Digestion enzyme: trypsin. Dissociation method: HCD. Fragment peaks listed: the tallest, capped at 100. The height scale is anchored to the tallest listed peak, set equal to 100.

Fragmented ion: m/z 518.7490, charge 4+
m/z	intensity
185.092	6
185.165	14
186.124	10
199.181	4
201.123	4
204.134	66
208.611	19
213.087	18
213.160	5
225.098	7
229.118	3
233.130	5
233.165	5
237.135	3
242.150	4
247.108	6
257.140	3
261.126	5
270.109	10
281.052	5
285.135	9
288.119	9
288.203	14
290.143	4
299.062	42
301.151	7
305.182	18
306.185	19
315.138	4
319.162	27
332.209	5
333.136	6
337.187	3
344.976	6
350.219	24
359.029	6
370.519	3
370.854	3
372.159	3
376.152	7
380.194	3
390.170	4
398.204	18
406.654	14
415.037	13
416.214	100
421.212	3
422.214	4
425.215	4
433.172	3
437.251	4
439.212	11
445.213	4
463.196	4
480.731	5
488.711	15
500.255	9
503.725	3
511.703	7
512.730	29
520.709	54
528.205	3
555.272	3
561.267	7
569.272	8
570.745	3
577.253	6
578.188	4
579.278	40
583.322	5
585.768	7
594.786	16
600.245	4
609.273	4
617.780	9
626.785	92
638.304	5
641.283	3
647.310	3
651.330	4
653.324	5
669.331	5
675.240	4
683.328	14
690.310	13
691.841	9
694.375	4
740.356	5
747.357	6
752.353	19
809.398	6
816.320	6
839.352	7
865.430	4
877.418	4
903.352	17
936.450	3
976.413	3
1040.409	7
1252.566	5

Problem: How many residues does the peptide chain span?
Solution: A total of 18 residues.

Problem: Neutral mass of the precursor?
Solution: 2070.967 Da, where the mass equals 4 times (m/z − 1.00728).

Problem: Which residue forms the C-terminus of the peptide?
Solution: Lysine, i.e. K.

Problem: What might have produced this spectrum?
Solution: LVHSSESHM(ox)IDLQYPDGK
Match confidence: 99%

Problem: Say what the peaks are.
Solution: PD-CO internal 185.092 | a2 185.165 | y2-H2O 186.124 | ID-CO internal 201.123 | y2 204.134 | y4++ 208.611 | PD internal 213.087 | b2 213.160 | HS internal 225.098 | ID internal 229.118 | M(ox)I-CO internal 233.130 | VH internal 237.135 | LQ internal 242.150 | M(ox)I internal 261.126 | PDG internal 270.109 | y5++ 290.143 | y3-H2O 301.151 | y3 319.162 | b3-H2O 332.209 | b3 350.219 | M(ox)ID internal 376.152 | y4-H2O 398.204 | y4 416.214 | YPDG internal 433.172 | b4 437.251 | b8++ 439.212 | b9-H2O++ 503.725 | b9++ 512.730 | y5-H2O 561.267 | b10++ 569.272 | y5 579.278 | b11-H2O++ 617.780 | b11++ 626.785 | b6 653.324 | b12++ 683.328 | y6-NH3 690.310 | b7 740.356 | b13++ 747.357 | b8 877.418 | b11 1252.566

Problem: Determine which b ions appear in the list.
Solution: b2, b3, b4, b6, b7, b8, b9, b10, b11, b12 and b13.

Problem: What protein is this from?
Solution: Large ribosomal subunit protein bL25 (rplY, Q8KCQ1), residues 51 to 68.

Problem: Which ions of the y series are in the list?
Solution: y2, y3, y4 and y5.

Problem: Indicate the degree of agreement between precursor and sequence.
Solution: From the calculated m/z, 518.7493, an error of -0.6 ppm follows.